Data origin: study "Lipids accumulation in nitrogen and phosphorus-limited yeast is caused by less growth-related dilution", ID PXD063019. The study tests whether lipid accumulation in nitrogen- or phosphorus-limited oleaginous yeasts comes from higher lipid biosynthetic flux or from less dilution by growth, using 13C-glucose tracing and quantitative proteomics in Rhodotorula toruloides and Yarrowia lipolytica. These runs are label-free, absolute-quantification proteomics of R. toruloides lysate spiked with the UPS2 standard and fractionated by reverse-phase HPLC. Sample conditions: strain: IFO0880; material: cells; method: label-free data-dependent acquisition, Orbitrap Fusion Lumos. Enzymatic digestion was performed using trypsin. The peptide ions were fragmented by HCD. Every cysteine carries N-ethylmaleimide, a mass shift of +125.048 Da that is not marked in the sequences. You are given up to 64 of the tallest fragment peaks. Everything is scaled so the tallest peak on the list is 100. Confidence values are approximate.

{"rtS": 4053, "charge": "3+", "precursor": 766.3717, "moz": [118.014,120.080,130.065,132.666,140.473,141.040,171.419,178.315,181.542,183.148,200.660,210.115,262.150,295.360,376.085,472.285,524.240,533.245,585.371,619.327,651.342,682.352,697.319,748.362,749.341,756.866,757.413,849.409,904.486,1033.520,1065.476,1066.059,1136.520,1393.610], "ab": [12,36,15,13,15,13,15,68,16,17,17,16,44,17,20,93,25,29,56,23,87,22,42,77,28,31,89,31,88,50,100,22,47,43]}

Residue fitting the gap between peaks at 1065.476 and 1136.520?
gap=71.044; residue=alanine (A); residue mass=71.037

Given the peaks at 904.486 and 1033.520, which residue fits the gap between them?
The match is glutamate (E): gap 129.034, residue mass 129.043.

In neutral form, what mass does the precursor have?
2296.093 Da, which is the difference m/z − 1.00728 multiplied by 3.

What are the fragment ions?
262.150 y2 +SR, 472.285 y4 +PL, 585.371 y5 +L, 757.413 y7 +GD, 904.486 y8 +F, 1033.520 y9 +E, 619.327 b5, 748.362 b6 +E, 849.409 b7 +T, 1065.476 b9 +TD, 533.245 b9^2, 1136.520 b10 +A, 1393.610 b12 +QE, 697.319 b12^2, 120.080 b2-17^2, 524.240 b9-18^2

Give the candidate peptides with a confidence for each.
#1 RVDTFETTDAQEFGDLPLSR, probability 99%

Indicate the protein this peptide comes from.
ATP-dependent RNA helicase (FGENESH: predicted gene_1.321, A0A0K3C7L1, Rhodotorula toruloides), residues 37 to 56.